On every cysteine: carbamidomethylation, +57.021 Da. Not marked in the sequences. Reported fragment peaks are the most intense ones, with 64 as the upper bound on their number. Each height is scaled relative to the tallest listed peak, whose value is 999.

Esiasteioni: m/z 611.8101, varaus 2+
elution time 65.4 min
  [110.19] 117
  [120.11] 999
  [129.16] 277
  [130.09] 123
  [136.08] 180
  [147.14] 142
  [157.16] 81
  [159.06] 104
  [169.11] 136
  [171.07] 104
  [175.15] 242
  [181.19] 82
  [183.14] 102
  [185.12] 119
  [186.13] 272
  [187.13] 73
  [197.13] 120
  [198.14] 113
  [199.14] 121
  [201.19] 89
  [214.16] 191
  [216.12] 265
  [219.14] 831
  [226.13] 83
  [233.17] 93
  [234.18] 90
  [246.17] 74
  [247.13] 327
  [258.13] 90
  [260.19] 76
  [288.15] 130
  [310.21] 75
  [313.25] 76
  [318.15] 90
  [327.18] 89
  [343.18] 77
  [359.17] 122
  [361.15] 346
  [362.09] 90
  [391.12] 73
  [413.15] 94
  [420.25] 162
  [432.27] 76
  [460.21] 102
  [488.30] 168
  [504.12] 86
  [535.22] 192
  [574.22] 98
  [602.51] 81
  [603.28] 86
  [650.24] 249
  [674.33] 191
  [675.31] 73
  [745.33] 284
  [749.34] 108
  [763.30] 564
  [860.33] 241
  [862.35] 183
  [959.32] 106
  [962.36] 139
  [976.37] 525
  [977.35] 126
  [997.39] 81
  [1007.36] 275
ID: FVNVLDDCLK
P(correct): 99%
Modifications: only the fixed ones
Calculated monoisotopic mass: 1221.6064 Da
Bond coverage: 8 of 9
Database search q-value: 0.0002
Protein's organism: Salmonella phage
Neutral mass: 1221.606 Da
Peak labels: 129.16 y1-H2O, 147.14 y1, 219.14 a2, 247.13 b2, 260.19 y2, 343.18 b3-H2O, 361.15 b3, 362.09 b3 iso1, 420.25 y3, 432.27 a4, 460.21 b4, 535.22 y4, 650.24 y5, 745.33 y6-H2O, 763.30 y6, 862.35 y7, 976.37 y8, 977.35 y8 iso1

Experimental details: The sample under study is from Salmonella phage SPN3US. Conditions of this sample: material: cells; medium: M9CA medium with glucose. Protease for the digest: trypsin. Tandem mass spectra were obtained on Orbitrap Fusion Lumos. Expect fragment mass errors of up to 0.5 m/z.